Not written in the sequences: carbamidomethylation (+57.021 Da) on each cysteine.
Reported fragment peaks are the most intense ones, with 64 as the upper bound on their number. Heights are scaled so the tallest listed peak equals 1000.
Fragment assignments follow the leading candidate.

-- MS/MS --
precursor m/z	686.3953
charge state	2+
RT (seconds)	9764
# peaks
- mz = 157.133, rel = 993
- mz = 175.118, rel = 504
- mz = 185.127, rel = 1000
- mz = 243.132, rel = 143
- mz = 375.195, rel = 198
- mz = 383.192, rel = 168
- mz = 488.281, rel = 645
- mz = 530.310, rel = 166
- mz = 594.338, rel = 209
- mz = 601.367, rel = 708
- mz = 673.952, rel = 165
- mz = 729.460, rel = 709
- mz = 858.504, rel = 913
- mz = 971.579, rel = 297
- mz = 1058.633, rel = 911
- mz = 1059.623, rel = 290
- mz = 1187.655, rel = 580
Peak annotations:
175.118	y1
375.195	y3
488.281	y4
601.367	y5
729.460	y6
858.504	y7
971.579	y8
1058.633	y9
1187.655	y10
594.338	y10++
185.127	b2
383.192	b4-H2O
157.133	a2
243.132	int(LE)
What it could be:
- ALESLEKLLAER - 99%
Modified residues: none; Molecular formula: C60H106N16O20; Calculated mass: 1370.7769 Da; Error: -0.6 ppm

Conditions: The sample: organism: Trichodesmium; material: colonies of mixed morphology; setting: open ocean surface, subtropical Atlantic; extract: SDS protein extract, tryptic digest. Enzymatic digestion was performed using trypsin. For these measurements the instrument was Q Exactive HF.